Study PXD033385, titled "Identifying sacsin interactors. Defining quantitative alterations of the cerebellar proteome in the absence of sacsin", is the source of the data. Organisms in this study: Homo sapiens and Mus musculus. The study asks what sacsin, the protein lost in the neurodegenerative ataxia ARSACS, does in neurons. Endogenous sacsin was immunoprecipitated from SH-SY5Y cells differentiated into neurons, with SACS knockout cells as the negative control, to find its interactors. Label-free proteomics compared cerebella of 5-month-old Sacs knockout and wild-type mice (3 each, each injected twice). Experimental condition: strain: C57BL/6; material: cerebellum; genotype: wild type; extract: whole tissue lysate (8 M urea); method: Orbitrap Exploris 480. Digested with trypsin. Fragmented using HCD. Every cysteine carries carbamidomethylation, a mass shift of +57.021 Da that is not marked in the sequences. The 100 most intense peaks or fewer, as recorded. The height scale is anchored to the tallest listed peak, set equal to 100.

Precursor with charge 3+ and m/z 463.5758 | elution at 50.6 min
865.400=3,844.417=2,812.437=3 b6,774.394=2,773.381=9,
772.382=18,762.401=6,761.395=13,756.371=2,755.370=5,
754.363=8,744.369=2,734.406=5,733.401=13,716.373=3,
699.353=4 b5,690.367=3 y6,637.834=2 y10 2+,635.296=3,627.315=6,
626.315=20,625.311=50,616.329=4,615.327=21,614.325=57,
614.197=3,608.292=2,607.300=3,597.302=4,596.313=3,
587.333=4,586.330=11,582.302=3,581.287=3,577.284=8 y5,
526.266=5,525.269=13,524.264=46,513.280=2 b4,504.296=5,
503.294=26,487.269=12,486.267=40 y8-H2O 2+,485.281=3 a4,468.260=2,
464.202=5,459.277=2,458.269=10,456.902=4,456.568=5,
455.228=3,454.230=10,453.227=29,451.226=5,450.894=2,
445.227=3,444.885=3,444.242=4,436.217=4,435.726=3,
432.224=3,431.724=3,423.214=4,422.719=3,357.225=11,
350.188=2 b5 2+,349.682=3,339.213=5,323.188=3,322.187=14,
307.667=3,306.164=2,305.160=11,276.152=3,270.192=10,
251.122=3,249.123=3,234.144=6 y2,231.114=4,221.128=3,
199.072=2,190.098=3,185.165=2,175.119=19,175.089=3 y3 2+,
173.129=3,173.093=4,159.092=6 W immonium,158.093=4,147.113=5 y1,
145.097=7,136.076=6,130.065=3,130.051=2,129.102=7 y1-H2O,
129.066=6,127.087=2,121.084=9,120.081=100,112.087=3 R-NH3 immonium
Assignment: NERLWLLDDSK
Match confidence: 0.90
Elemental formula: C61H97N17O20 | Mass error: -2.9 ppm | Explained intensity: 11% | Bonds covered: 7 of 10
Further peaks fit a co-eluting peptide: RISEQFTAMFR/3 at m/z 462.57, with y1 175.119, b2 270.192, y2 322.187, b3 357.225, y3 453.227, y4 524.264, b5 614.325, y5 625.311, b6 761.395, y6 772.382